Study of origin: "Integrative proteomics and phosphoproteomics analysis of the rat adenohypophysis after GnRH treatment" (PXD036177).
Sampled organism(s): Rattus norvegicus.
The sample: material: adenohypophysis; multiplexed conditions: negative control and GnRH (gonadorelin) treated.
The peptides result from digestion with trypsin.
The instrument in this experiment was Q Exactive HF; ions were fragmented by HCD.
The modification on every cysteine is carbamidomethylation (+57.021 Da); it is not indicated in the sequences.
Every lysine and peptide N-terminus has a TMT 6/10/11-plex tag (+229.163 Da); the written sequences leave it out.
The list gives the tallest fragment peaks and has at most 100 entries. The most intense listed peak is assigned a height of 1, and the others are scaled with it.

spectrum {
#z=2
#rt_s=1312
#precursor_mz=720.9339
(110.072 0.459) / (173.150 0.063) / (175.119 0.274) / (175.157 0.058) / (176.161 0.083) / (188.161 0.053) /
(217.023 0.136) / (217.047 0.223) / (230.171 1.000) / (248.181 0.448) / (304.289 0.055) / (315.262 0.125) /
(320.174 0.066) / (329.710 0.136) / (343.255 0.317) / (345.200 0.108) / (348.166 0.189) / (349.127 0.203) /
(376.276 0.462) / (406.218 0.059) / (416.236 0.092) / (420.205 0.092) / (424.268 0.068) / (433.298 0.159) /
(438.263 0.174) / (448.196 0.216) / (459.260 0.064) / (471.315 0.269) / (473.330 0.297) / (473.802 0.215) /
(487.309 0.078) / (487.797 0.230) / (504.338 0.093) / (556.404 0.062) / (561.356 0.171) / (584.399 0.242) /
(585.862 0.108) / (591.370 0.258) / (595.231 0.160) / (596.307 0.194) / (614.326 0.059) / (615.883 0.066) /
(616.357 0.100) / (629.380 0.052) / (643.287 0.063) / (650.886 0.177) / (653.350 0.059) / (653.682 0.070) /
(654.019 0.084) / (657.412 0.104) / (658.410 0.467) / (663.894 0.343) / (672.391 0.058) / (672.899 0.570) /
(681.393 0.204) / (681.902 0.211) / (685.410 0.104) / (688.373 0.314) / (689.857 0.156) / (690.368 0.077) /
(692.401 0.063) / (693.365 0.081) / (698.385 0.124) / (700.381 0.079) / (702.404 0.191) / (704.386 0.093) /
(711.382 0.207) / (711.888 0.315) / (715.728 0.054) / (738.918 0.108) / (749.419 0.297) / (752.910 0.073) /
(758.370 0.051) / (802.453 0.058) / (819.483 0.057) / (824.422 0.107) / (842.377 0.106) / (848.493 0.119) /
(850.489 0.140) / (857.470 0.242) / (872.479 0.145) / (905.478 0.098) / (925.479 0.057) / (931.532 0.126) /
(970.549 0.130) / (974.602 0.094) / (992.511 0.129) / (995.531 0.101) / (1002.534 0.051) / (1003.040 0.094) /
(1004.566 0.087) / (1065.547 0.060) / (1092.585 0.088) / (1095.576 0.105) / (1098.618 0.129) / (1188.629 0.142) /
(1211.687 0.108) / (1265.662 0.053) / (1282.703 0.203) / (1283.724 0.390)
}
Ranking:
#1 LQLHESQK, 98%
Mods: only the fixed ones
Formula: C58[13C]8H111N15[15N]2O18
Calculated mass: 1439.8502 Da
Order not shown by the fragments: H4-E5
Assignments: 376.276 (y1), 504.338 (y2), 591.370 (y3), 857.470 (y5), 970.549 (y6), 1098.618 (y7), 343.255 (b1), 471.315 (b2), 584.399 (b3), 850.489 (b5), 487.309 (y2-NH3), 702.404 (y4-H2O), 315.262 (a1), 556.404 (a3), 110.072 (imm(H)), 230.171 (cleaved tag)